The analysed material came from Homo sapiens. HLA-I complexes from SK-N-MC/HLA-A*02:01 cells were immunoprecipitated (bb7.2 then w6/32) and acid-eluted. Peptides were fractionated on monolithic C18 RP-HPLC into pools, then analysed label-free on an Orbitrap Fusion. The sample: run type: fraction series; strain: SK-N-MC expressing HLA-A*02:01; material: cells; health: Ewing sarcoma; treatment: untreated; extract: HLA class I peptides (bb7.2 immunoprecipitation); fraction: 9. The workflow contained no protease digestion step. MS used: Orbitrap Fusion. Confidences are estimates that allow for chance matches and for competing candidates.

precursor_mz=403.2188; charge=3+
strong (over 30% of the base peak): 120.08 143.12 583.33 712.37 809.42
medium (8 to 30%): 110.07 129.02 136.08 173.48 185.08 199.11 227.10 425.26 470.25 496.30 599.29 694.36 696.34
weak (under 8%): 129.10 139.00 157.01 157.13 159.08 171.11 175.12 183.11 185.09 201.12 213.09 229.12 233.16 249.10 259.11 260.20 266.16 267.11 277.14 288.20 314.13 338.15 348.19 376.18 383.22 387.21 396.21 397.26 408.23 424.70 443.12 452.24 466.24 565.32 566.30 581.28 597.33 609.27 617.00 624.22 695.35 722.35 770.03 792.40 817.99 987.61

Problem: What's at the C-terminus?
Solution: Leucine or isoleucine (L/I).

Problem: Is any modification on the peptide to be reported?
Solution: None to report.

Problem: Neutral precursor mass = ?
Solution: 1206.635 Da, which is the difference m/z − 1.00728 multiplied by 3.

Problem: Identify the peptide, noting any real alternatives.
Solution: GLLDPESAHRL (99%)

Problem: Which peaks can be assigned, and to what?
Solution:
| m/z | ion |
|---|---|
| 288.20 | y2 |
| 425.26 | y3 |
| 496.30 | y4 |
| 583.33 | y5 |
| 712.37 | y6 |
| 809.42 | y7 |
| 171.11 | b2 |
| 408.23 | y3-NH3 |
| 565.32 | y5-H2O |
| 566.30 | y5-NH3 |
| 694.36 | y6-H2O |
| 695.35 | y6-NH3 |
| 792.40 | y7-NH3 |
| 396.21 | y7-H2O^2 |
| 143.12 | a2 |
| 159.08 | internal SA |
| 185.09 | internal DP-CO |
| 199.11 | internal PE-CO |
| 201.12 | internal LD-CO |
| 213.09 | internal DP |
| 227.10 | internal PE |
| 229.12 | internal LD |
| 314.13 | internal PES |
| 452.24 | internal SAHR |
| 110.07 | imm(H) |

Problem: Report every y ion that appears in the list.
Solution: y2, y3, y4, y5, y6 and y7.